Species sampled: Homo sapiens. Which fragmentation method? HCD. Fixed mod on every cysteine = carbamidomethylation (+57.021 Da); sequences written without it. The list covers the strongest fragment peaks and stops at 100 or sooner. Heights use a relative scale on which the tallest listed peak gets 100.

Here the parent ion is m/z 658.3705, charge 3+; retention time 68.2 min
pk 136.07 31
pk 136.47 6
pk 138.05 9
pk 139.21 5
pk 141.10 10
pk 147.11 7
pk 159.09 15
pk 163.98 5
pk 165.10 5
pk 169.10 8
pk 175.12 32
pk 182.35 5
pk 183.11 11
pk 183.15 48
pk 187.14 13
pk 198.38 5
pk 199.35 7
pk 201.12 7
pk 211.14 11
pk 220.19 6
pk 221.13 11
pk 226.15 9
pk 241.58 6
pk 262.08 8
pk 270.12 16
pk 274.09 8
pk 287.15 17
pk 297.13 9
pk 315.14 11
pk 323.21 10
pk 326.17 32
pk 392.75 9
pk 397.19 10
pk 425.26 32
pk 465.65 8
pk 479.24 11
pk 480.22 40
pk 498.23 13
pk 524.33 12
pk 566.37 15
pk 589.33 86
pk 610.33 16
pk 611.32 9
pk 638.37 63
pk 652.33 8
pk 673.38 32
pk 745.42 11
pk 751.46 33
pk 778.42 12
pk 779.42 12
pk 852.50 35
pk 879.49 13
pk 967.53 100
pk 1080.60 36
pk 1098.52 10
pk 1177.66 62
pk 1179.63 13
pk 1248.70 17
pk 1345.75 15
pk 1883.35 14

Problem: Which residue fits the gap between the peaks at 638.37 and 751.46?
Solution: Between the peaks lies a gap of 113.09, matching leucine or isoleucine (L/I), for which the residue mass is 113.08.

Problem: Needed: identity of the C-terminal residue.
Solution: R, arginine.

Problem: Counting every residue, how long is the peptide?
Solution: Residue count: 17.

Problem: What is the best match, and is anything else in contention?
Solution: QWVTLPAPLDTINVHLR (confidence 0.99)

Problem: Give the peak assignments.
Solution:
141.10: int PA-CO
159.09: immonium W
169.10: int PA
175.12: y1
183.11: int VT-H2O
183.15: int LP-CO
201.12: int VT
211.14: int LP
287.15: a2
297.13: b2-H2O
315.14: b2
326.17: int PLD
425.26: y3
498.23: b4-NH3
524.33: y4
589.33: y10²⁺
610.33: b5-H2O
611.32: b5-NH3
638.37: y5
673.38: y12²⁺
751.46: y6
778.42: b7-H2O
852.50: y7
967.53: y8
1080.60: y9
1177.66: y10
1248.70: y11
1345.75: y12